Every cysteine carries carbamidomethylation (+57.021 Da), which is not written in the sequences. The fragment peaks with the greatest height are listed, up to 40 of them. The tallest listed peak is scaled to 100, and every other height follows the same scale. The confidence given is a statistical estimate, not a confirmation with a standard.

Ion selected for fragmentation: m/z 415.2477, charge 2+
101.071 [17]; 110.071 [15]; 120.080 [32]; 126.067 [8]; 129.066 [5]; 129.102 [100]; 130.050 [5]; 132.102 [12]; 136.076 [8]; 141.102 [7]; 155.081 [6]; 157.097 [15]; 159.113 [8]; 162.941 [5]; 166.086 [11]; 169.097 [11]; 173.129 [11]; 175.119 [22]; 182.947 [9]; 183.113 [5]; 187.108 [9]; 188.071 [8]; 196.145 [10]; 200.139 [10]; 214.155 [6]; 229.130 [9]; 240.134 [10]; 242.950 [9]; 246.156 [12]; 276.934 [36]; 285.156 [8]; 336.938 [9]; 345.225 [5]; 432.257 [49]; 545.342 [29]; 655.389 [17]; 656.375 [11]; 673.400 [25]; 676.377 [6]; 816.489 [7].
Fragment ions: 175.119 -> y1 +R | 246.156 -> y2 +A | 345.225 -> y3 +V | 432.257 -> y4 +S | 545.342 -> y5 +I | 673.400 -> y6 +Q | 157.097 -> b2 +GV | 285.156 -> b3 +Q | 229.130 -> y2-NH3 | 656.375 -> y6-NH3 | 129.102 -> a2 | 159.113 -> internal-SV-CO | 169.097 -> internal-SV-H2O | 187.108 -> internal-SV | 101.071 -> immonium Q
Best candidate: GVQISVAR
Match confidence: near certain
Monoisotopic mass: 828.4818 Da | Cleavages seen: 6 of 7 | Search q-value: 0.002 | Peptide ends: one end was not made by the enzyme | Residues the ladder does not order: G1-V2

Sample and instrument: Organism: Caenorhabditis elegans. Sample conditions: strain: syp-4::ha(ie29); gfp::cosa-1(meIs8); genotype: HA-tagged SYP-4, GFP-tagged COSA-1; material: meiotic nuclei from germline; time: young adult (48 hours after L1); medium: peptone-enriched nematode growth medium with E. coli OP50; treatment: bait: anti-HA antibody (SYP-4::HA); extract: anti-HA immunoprecipitation, in-gel digestion. The digesting enzyme was chymotrypsin.